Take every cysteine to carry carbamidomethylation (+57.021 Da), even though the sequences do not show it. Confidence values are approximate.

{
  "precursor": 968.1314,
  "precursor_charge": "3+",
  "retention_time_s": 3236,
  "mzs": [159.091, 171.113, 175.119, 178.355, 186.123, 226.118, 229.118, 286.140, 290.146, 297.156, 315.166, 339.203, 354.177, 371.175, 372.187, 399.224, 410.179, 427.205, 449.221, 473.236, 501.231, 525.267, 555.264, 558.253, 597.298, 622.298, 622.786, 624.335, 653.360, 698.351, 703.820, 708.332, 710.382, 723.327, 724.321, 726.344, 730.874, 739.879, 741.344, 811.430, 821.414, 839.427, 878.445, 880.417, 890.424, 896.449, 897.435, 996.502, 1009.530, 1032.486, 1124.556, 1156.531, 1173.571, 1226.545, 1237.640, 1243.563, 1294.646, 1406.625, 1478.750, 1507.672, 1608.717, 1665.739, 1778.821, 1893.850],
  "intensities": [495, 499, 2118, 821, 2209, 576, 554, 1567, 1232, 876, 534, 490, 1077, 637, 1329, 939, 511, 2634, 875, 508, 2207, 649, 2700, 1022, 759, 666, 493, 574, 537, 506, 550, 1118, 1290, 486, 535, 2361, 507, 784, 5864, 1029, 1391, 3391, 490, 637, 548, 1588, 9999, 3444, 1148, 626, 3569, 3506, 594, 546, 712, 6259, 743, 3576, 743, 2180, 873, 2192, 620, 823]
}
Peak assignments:
175.119: y(1)
290.146: y(2)
427.205: y(3)
555.264: y(4)
741.344: y(5)
371.175: y(5)++
897.435: y(7)
449.221: y(7)++
996.502: y(8)
1156.531: y(9)
1243.563: y(10)
1406.625: y(11)
703.820: y(11)++
1507.672: y(12)
1608.717: y(13)
1665.739: y(14)
1778.821: y(15)
1893.850: y(16)
1032.486: y(18)++
315.166: b(3)
372.187: b(4)
501.231: b(5)
558.253: b(6)
726.344: b(8)
839.427: b(9)
896.449: b(10)
1009.530: b(11)
1124.556: b(12)
1237.640: b(13)
698.351: b(15)++
410.179: y(3)-NH3
723.327: y(5)-H2O
724.321: y(5)-NH3
1226.545: y(10)-NH3
297.156: b(3)-H2O
354.177: b(4)-H2O
708.332: b(8)-H2O
821.414: b(9)-H2O
878.445: b(10)-H2O
1478.750: b(16)-H2O
739.879: b(16)-H2O++
473.236: a(5)
811.430: a(9)
171.113: int(IG)
186.123: int(GK)
226.118: int(GPA)
229.118: int(ID)
286.140: int(GID)
339.203: int(GPAI)
399.224: int(IGID)
159.091: W immonium
Candidate: (ac)-SGKGEGPAIGIDLGTTYSCVGVWQHDR 0.99
PTMs: acetylation on the N-terminus; Theoretical neutral mass: 2901.3716 Da; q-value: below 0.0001; Observed mass: 2901.372 Da; Residues whose order the peaks leave open: S1-K3, P7-A8, G21-V22

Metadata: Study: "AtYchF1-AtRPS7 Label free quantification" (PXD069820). The sample material stems from Arabidopsis thaliana. Total protein from 11-day-old whole seedlings, chloroform-methanol precipitation, urea lysis, DTT/iodoacetamide, overnight tryptic digestion, C18 desalting; label-free LC-MS/MS on an Orbitrap Fusion Lumos. The sample: material: whole seedlings; time: 11 days old. The protein sample was treated with trypsin for digestion. Fragmentation by HCD; spectra measured on Orbitrap Fusion Lumos.